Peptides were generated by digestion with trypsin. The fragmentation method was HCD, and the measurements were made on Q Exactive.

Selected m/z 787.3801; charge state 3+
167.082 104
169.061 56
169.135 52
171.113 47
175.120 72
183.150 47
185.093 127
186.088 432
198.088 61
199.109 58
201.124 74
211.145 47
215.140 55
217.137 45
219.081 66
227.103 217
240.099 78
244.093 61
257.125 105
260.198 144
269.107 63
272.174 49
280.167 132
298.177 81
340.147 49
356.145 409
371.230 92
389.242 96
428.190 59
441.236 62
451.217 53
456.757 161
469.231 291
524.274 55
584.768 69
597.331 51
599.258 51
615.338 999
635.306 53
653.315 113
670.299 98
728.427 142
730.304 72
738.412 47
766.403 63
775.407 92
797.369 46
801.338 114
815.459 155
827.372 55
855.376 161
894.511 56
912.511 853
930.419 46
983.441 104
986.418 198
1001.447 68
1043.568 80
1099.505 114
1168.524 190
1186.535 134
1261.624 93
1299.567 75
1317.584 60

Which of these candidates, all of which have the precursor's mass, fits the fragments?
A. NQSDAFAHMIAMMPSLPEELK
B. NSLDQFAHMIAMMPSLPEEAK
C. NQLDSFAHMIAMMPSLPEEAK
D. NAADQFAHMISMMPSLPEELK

Answer: D (NAADQFAHMISMMPSLPEELK).

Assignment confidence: secure
Annotation: 167.082 [PS-H2O internal] | 169.061 [b2-NH3] | 183.150 [LP-CO internal] | 185.093 [PS internal] | 186.088 [b2] | 199.109 [PE-CO internal] | 201.124 [IS internal] | 211.145 [LP internal] | 219.081 [SM internal] | 227.103 [PE internal] | 240.099 [b3-NH3] | 244.093 [DQ internal] | 257.125 [b3] | 260.198 [y2] | 269.107 [HM internal] | 280.167 [PSL-H2O internal] | 298.177 [PSL internal] | 340.147 [AHM internal] | 356.145 [PEE internal] | 371.230 [y3-H2O] | 389.242 [y3] | 428.190 [b8²⁺] | 456.757 [y8²⁺] | 469.231 [LPEE internal] | 524.274 [PSLPE internal] | 584.768 [b11-H2O²⁺] | 597.331 [y5-H2O] | 615.338 [y5] | 653.315 [PSLPEE internal] | 728.427 [y6] | 815.459 [y7] | 855.376 [b8] | 912.511 [y8] | 986.418 [b9] | 1099.505 [b10] | 1168.524 [b11-H2O] | 1186.535 [b11] | 1261.624 [y11] | 1299.567 [b12-H2O] | 1317.584 [b12]